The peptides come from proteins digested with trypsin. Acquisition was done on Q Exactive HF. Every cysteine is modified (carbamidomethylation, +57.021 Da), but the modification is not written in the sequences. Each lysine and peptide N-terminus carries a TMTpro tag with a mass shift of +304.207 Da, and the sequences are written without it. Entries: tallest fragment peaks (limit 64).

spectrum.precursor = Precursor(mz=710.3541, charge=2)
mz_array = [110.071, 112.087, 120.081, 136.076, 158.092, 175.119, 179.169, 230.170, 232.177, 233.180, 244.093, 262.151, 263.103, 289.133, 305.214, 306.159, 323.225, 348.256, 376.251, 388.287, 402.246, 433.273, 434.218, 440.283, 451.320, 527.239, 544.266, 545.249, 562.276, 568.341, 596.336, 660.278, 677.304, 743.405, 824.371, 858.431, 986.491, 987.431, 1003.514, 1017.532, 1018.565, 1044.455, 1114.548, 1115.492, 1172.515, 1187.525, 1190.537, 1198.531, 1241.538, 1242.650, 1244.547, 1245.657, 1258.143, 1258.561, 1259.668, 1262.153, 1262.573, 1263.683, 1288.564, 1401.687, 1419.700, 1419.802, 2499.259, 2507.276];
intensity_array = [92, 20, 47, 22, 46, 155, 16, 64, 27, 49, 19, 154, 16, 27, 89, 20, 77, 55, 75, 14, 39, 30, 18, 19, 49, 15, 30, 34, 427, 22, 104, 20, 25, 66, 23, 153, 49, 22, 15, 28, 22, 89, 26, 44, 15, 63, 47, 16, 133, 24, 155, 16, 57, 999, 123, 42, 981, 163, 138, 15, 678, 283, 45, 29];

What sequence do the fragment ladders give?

Precursor record: m/z 710.3541 | charge 2+ | neutral mass 1418.694 Da.

For the y series, read from the C-terminus and start from water plus a proton (19.018):
y1 175.119: +156.101 = R
y2 306.159: +131.040 = M
y3 434.218: +128.059 = Q
y4 562.276: +128.058 = Q
y5 677.304: +115.028 = D
y6 824.371: +147.067 = F
y7 987.431: +163.060 = Y
y8 1044.455: +57.024 = G
Step from the final y ion to the whole peptide (MH+): 375.25 = A with the terminal +304.21

b series, N-terminal residue first, counted from a proton (1.007):
b1 376.251: +375.244 = A with the terminal +304.21
b2 433.273: +57.022 = G
b3 596.336: +163.063 = Y
b4 743.405: +147.069 = F
b5 858.431: +115.026 = D
b6 986.491: +128.060 = Q
b7 1114.548: +128.057 = Q
Subtract the last b ion from the whole peptide (MH+, less water): 287.14 = a gap that could be M + R, or T + W

Sequence matched: AGYFDQQMR (theoretical mass 1418.694 Da).

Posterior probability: 99%
Fragment assignments: 175.119 y1; 306.159 y2; 434.218 y3; 562.276 y4; 677.304 y5; 824.371 y6; 987.431 y7; 1044.455 y8; 376.251 b1; 433.273 b2; 596.336 b3; 743.405 b4; 858.431 b5; 986.491 b6; 1114.548 b7; 158.092 y1-NH3; 289.133 y2-NH3; 544.266 y4-H2O; 545.249 y4-NH3; 660.278 y5-NH3; 348.256 a1; 568.341 a3; 1419.700 parent; 112.087 imm(R-NH3); 120.081 imm(F); 136.076 imm(Y); 305.214 cleaved tag